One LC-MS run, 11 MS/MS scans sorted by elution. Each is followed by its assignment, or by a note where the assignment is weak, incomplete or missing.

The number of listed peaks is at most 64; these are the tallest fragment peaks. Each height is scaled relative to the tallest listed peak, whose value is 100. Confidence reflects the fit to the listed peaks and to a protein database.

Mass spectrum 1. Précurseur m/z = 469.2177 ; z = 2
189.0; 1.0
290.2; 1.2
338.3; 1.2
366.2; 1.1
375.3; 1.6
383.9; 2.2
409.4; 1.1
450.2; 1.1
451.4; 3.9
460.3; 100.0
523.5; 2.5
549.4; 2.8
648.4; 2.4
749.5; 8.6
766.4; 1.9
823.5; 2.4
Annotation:
- y5, 549.4
- y6, 648.4
- y7, 749.5
- b3, 290.2
- precursor-H2O(2+), 460.3
Candidates, best first:
  GMTVDEASK (0.90)
Calculated mass: 936.4222 Da
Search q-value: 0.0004
Precursor neutral mass: 936.421 Da

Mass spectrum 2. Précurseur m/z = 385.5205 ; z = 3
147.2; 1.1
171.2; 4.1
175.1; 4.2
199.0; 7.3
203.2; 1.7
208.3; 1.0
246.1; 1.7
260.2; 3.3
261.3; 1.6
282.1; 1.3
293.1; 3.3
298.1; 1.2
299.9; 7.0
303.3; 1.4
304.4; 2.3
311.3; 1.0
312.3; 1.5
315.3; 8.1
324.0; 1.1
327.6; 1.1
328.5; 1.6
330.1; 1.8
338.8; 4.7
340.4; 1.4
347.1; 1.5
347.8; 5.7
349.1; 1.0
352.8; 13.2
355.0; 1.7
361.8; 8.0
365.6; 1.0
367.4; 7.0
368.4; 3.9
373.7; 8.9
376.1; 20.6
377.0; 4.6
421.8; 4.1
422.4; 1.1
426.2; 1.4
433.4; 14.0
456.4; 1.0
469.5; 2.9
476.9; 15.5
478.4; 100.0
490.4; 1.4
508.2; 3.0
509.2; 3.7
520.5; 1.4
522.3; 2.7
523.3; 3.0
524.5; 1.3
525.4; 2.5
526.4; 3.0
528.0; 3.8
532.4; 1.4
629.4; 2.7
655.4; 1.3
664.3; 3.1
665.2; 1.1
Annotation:
- y5, 629.4
- y5(2+), 315.3
- y8(2+), 476.9
- b5, 526.4
- b7(2+), 361.8
- b5-H2O, 508.2
- b7-H2O(2+), 352.8
- y7(2+) or y3, 433.4
Candidates, best first:
  DSSHVPVEER (0.99)
Calculated mass: 1153.5364 Da
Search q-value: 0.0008
From protein: Uridine kinase (udk_1, A0A0N7IAF1)
Organism: Bacteroides thetaiotaomicron
Precursor neutral mass: 1153.540 Da

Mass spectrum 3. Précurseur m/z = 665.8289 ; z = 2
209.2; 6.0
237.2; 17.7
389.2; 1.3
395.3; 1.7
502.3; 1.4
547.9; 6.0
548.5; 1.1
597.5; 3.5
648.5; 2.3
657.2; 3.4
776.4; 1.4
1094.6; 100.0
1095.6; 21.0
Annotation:
- y10, 1094.6
- y10(2+), 547.9
- y11(2+), 597.5
- b2, 237.2
- a2, 209.2
- y10 M+1, 1095.6
Candidates, best first:
  HVPSAFNSQSTR (0.60)
  anything else (0.40)
Precursor neutral mass: 1329.643 Da

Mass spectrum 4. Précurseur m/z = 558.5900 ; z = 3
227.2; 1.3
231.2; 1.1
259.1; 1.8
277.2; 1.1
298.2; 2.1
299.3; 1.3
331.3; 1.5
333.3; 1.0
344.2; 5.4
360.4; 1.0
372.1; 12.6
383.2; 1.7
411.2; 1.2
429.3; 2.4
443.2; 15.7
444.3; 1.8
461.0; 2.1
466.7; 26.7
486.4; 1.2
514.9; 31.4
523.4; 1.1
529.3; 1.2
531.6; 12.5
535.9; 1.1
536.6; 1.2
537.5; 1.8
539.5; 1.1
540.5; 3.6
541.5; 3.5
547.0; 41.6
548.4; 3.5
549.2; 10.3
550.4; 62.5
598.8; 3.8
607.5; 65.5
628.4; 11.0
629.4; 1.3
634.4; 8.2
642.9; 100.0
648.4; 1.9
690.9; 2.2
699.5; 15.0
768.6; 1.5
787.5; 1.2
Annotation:
- y7(2+), 429.3
- y9(2+), 514.9
- y10(2+), 550.4
- y11(2+), 607.5
- y12(2+), 642.9
- y13(2+), 699.5
- y13(3+), 466.7
- b3-H2O, 372.1
- b4-H2O, 443.2
- b6-H2O, 628.4
- b4-H2O M+1, 444.3
- b6-H2O M+1, 629.4
Candidates, best first:
  EFIANAGNAEHM[+15.9949]PEK (0.99)
Calculated mass: 1672.7515 Da
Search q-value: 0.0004
From protein: Biopolymer transport protein ExbD/TolR (BatF92_33550, A0A139JTP0)
Organism: Bacteroides thetaiotaomicron
Precursor neutral mass: 1672.748 Da

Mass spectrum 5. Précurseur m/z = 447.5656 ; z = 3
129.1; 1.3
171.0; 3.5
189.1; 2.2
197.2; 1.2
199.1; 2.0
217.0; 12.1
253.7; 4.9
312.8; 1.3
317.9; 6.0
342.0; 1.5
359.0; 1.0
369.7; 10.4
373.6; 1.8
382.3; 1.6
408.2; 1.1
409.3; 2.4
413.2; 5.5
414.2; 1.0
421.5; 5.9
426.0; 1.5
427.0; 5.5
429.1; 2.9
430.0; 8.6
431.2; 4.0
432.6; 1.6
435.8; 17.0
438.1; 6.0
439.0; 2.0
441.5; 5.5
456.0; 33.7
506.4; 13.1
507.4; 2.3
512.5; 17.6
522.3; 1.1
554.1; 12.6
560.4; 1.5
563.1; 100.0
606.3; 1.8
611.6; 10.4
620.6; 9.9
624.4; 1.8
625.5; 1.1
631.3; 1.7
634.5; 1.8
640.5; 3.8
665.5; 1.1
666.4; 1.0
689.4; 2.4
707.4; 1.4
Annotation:
- y3, 409.3
- y4, 506.4
- y4(2+), 253.7
- y7(2+), 456.0
- y8(2+), 512.5
- y9(2+), 563.1
- y10(2+), 620.6
- b2, 217.0
- y9-H2O(2+), 554.1
- y9-H2O(3+), 369.7
- y10-H2O(2+), 611.6
- b4-H2O, 413.2
- b6-H2O, 689.4
- a2, 189.1
- b4-H2O M+1, 414.2
- y4 M+1, 507.4
Candidates, best first:
  TDTIFEKPSFR (0.99)
Calculated mass: 1339.6772 Da
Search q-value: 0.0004
Precursor neutral mass: 1339.675 Da

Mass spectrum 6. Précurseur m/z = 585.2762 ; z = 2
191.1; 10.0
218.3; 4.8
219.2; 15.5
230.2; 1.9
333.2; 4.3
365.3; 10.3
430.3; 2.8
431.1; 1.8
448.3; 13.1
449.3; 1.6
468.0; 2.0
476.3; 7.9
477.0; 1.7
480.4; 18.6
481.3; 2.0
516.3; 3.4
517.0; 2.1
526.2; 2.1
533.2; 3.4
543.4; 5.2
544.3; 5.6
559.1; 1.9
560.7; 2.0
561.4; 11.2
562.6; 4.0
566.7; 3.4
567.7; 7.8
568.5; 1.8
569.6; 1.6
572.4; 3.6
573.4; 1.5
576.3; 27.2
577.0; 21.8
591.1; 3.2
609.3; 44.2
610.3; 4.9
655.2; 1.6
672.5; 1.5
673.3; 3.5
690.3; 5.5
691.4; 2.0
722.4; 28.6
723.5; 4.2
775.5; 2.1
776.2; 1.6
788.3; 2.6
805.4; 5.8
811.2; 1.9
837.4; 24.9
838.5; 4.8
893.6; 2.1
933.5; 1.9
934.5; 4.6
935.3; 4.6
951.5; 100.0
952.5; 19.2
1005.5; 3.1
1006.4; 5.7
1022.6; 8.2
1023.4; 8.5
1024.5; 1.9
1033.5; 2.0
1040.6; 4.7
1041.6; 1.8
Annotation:
- y2, 218.3
- y3, 365.3
- y4, 480.4
- y5, 609.3
- y6, 722.4
- y7, 837.4
- y8, 951.5
- y8(2+), 476.3
- y9, 1022.6
- b2, 219.2
- b3, 333.2
- b4, 448.3
- b5, 561.4
- b6, 690.3
- b7, 805.4
- b8, 952.5
- b9, 1023.4
- b4-H2O, 430.3
- b5-H2O, 543.4
- b5-NH3, 544.3
- b6-NH3, 673.3
- b7-NH3, 788.3
- b9-NH3, 1006.4
- a2, 191.1
- precursor-H2O(2+), 576.3
- b4 M+1, 449.3
- y4 M+1, 481.3
- y5 M+1, 610.3
- b6 M+1, 691.4
- y6 M+1, 723.5
- y7 M+1, 838.5
- b9 M+1, 1024.5
Candidates, best first:
  FANDLEDFAK (0.99)
Calculated mass: 1168.5401 Da
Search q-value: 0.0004
From protein: Translation initiation factor IF-3 (infC, Q8AAP1)
Organism: Bacteroides thetaiotaomicron
Precursor neutral mass: 1168.538 Da

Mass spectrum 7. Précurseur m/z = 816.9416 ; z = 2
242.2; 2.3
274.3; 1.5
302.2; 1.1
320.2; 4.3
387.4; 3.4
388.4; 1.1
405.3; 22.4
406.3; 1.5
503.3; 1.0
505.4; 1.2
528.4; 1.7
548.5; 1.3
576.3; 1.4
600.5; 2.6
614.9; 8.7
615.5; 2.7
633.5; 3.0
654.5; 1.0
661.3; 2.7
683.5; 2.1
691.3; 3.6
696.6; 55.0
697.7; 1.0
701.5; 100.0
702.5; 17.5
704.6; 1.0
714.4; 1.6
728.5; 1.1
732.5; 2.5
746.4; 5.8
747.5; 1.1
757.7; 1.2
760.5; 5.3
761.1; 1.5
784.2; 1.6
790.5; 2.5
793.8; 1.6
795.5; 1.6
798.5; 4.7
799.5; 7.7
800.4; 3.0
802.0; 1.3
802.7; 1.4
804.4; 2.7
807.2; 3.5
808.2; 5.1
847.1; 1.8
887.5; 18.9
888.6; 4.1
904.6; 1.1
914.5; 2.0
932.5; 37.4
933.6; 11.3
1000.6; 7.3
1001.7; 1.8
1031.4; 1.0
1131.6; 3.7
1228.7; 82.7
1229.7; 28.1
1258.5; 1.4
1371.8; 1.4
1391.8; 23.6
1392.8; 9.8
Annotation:
- y5, 503.3
- y7, 701.5
- y9, 887.5
- y10, 1000.6
- y11, 1131.6
- y12, 1228.7
- y12(2+), 614.9
- y13, 1391.8
- y13(2+), 696.6
- y14(2+), 760.5
- b2, 242.2
- b3, 405.3
- b5, 633.5
- b6, 746.4
- b8, 932.5
- b13, 1371.8
- y7-H2O, 683.5
- y8-H2O, 798.5
- b3-H2O, 387.4
- b5-H2O, 615.5
- precursor-H2O(2+), 808.2
- b3 M+1, 406.3
- y7 M+1, 702.5
- b6 M+1, 747.5
- y9 M+1, 888.6
- b8 M+1, 933.6
- y10 M+1, 1001.7
- y12 M+1, 1229.7
- y13 M+1, 1392.8
Candidates, best first:
  IKYPMLADPTGALSR (0.99)
Calculated mass: 1631.8705 Da
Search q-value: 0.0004
From protein: Alkyl hydroperoxide reductase C (ahpC, A0A6I0SCN1)
Organism: Bacteroides thetaiotaomicron
Precursor neutral mass: 1631.869 Da

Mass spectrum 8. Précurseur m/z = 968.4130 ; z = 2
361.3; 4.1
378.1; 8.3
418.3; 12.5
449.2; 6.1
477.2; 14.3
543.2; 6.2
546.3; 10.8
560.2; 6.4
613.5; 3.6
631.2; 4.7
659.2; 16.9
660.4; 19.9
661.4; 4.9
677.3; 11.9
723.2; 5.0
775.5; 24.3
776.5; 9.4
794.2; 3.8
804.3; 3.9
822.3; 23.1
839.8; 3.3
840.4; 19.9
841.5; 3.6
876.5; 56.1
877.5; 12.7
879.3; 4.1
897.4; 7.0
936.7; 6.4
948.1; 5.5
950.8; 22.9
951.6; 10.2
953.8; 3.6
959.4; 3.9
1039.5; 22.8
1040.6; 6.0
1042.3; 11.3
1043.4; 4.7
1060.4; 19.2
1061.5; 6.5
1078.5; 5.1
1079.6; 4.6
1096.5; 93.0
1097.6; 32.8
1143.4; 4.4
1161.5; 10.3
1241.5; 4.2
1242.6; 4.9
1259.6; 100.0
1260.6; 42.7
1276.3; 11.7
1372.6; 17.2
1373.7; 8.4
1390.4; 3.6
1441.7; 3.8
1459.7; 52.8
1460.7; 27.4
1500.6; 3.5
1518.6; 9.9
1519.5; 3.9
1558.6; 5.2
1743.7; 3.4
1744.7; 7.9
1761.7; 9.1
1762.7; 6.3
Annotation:
- y2, 361.3
- y3, 418.3
- y4, 546.3
- y5, 660.4
- y6, 775.5
- y7, 876.5
- y8, 1039.5
- y9, 1096.5
- y10, 1259.6
- y12, 1459.7
- b3, 378.1
- b4, 477.2
- b6, 677.3
- b7, 840.4
- b8, 897.4
- b9, 1060.4
- b10, 1161.5
- b12, 1390.4
- b13, 1518.6
- b15, 1761.7
- y9-H2O, 1078.5
- y10-H2O, 1241.5
- y10-NH3, 1242.6
- y12-H2O, 1441.7
- b6-H2O, 659.2
- b7-H2O, 822.3
- b8-H2O, 879.3
- b9-H2O, 1042.3
- b10-H2O, 1143.4
- b13-H2O, 1500.6
- b15-H2O, 1743.7
- b15-NH3, 1744.7
- a4, 449.2
- y11 or b12-H2O, 1372.6
- precursor-H2O(2+), 959.4
- y5 M+1, 661.4
- y6 M+1, 776.5
- b7 M+1, 841.5
- y7 M+1, 877.5
- y8 M+1, 1040.6
- b9-H2O M+1, 1043.4
- b9 M+1, 1061.5
- y9 M+1, 1097.6
- y10 M+1, 1260.6
- y12 M+1, 1460.7
- b13 M+1, 1519.5
- b15 M+1, 1762.7
Candidates, best first:
  DM[+15.9949]DVSIYGYTDNQGWR (0.99)
Calculated mass: 1934.8105 Da
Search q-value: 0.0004
Precursor neutral mass: 1934.811 Da

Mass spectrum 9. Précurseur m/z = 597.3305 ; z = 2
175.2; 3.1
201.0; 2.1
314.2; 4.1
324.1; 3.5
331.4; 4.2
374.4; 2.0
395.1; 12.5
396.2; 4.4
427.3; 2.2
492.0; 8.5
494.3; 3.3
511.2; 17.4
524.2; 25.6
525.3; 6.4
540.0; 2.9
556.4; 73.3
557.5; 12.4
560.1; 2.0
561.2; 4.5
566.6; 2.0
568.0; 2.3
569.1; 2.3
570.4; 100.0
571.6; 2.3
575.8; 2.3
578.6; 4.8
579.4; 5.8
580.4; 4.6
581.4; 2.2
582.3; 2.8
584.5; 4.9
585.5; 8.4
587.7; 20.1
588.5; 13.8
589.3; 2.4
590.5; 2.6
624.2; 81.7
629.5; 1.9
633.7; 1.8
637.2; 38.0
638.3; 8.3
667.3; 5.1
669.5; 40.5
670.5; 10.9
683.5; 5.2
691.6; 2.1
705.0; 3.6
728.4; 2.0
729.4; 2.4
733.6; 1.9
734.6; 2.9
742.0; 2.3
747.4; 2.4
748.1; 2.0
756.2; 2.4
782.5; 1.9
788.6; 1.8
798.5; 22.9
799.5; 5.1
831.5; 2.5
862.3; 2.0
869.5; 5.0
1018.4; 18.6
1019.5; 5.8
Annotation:
- y3, 374.4
- y5, 570.4
- y6, 683.5
- y7, 798.5
- b5, 511.2
- b6, 624.2
- b5-NH3, 494.3
- y5 M+1, 571.6
- y7 M+1, 799.5
Candidates, best first:
  [-17.0265]-QNGLDIPVNLK (0.85)
  anything else (0.15)
Calculated mass: 1192.6452 Da
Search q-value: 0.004
Precursor neutral mass: 1192.646 Da

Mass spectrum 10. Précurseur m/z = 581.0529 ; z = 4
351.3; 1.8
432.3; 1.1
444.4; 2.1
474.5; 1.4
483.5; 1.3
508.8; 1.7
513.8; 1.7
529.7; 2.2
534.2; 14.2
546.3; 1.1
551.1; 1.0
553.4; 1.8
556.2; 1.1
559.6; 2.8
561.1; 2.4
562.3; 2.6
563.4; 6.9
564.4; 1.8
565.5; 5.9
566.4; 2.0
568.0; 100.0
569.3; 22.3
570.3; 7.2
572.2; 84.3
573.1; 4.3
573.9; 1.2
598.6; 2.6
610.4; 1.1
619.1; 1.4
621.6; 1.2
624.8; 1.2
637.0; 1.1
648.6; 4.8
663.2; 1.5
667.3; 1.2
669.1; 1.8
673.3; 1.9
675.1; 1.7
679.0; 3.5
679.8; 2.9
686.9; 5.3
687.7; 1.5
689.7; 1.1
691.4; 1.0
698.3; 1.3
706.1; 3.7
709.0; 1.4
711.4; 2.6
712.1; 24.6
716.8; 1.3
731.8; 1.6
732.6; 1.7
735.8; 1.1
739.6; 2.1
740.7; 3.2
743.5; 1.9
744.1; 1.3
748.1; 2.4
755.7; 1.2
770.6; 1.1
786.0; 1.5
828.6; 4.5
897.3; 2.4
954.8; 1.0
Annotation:
- y8(2+), 444.4
- y10(2+), 565.5
- y12(2+), 679.0
- y15(2+), 828.6
- y16(2+), 897.3
- y19(3+), 712.1
Candidates, best first:
  STPKDHGLENLIEGELRPGMK (0.90)
Calculated mass: 2320.1845 Da
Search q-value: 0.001
From protein: Orotate phosphoribosyltransferase (pyrE, Q8A1D5)
Organism: Bacteroides thetaiotaomicron
Precursor neutral mass: 2320.182 Da

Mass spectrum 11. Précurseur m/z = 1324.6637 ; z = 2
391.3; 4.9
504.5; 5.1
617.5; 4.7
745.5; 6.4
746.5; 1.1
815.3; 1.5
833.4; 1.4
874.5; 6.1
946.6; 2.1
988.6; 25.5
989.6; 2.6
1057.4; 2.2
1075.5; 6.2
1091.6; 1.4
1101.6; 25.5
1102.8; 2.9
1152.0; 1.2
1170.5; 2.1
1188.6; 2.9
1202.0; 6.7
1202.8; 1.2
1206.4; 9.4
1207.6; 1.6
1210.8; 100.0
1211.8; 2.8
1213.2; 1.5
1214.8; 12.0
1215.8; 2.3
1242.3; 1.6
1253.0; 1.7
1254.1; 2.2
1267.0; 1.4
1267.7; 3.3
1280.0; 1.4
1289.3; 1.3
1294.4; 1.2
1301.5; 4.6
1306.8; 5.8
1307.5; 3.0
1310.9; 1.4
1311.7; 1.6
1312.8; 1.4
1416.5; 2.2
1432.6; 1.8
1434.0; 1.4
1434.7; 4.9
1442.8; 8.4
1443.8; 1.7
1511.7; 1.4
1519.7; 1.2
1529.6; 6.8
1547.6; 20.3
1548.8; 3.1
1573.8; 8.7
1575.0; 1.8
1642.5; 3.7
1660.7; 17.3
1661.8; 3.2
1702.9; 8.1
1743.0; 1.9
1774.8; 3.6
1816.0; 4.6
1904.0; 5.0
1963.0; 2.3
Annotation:
- y3, 391.3
- y4, 504.5
- y5, 617.5
- y6, 745.5
- y7, 874.5
- y8, 988.6
- y9, 1101.6
- y10, 1214.8
- y12, 1442.8
- y13, 1573.8
- y14, 1702.9
- y15, 1816.0
- y16, 1963.0
- y21(2+), 1210.8
- b9, 946.6
- b10, 1075.5
- b11, 1206.4
- b13, 1434.7
- b14, 1547.6
- b15, 1660.7
- b16, 1774.8
- b17, 1904.0
- b10-H2O, 1057.4
- b11-H2O, 1188.6
- b12-H2O, 1301.5
- b13-H2O, 1416.5
- b14-H2O, 1529.6
- y6 M+1, 746.5
- y8 M+1, 989.6
- y9 M+1, 1102.8
- b11 M+1, 1207.6
- y10 M+1, 1215.8
- y12 M+1, 1443.8
- b14 M+1, 1548.8
- y13 M+1, 1575.0
- b15 M+1, 1661.8
Candidates, best first:
  DIPGDTSFLEMLDILNEQLISER (0.99)
Calculated mass: 2647.3051 Da
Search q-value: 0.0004
From protein: Succinate dehydrogenase (frdB, A0A0P0EKR9)
Organism: Bacteroides thetaiotaomicron
Precursor neutral mass: 2647.313 Da

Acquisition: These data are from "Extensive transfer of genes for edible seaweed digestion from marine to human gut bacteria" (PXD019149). Organism of origin: Bacteroides thetaiotaomicron. Bacteroides thetaiotaomicron strain 3731 was grown on seaweed-derived carrageenan or galactose as the sole carbon source, in triplicate. Soluble, secreted and membrane proteomes were enriched and analysed by LC-MS/MS to find proteins used in seaweed polysaccharide degradation. Cells harvested in mid-exponential phase; soluble proteome by sonication, then SDS-PAGE with 10 gel slices and trypsin digestion; nano-UPLC C18 reversed-phase on LTQ-Orbitrap. Recorded for this sample: strain: 3731. The digestion used trypsin. The measurements used LTQ Orbitrap Classic as the mass spectrometer and CID for fragmentation. Fragment m/z values are accurate only to about 0.5.